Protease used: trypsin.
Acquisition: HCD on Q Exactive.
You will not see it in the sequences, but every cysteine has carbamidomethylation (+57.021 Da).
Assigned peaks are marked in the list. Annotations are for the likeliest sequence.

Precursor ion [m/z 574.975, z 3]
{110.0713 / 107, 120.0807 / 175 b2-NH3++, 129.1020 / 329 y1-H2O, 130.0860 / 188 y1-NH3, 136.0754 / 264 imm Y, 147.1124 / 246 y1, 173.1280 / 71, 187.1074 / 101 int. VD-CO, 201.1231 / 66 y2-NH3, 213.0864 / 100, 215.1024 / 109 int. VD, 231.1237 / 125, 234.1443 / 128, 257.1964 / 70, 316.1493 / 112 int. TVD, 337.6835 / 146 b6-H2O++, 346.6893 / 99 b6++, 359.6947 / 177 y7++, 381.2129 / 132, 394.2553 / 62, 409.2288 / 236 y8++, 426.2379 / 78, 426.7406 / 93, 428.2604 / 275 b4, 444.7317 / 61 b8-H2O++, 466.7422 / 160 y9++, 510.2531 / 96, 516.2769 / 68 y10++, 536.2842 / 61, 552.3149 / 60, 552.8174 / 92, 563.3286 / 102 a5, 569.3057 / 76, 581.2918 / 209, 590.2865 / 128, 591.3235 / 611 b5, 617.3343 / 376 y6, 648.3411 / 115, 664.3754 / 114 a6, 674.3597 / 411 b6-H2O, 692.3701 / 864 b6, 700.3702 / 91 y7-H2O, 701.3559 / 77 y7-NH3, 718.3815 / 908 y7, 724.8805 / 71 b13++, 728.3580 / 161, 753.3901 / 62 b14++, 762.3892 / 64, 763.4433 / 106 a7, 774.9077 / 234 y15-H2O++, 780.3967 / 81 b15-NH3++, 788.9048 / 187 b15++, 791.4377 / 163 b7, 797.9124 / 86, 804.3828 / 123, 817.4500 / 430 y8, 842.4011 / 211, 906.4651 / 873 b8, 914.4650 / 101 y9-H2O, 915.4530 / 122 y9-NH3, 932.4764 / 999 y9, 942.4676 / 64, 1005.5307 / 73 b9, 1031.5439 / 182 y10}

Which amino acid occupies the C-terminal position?
Residue: lysine (K).

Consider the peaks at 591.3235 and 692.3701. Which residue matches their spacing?
They sit 101.0466 apart, and that matches threonine (T) (residue mass 101.0477).

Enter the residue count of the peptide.
Its length is 16 residues.

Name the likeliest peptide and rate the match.
RVTAYTVDVTGREGAK [99%]
Probable second peptide in the scan: KKHPDSSVNFAEFSK [z=3] - y2 at 234.1443, b2 at 257.1964, y3 at 381.2129, b3 at 394.2553, y4 at 510.2531, y5 at 581.2918, y6 at 728.3580, y7 at 842.4011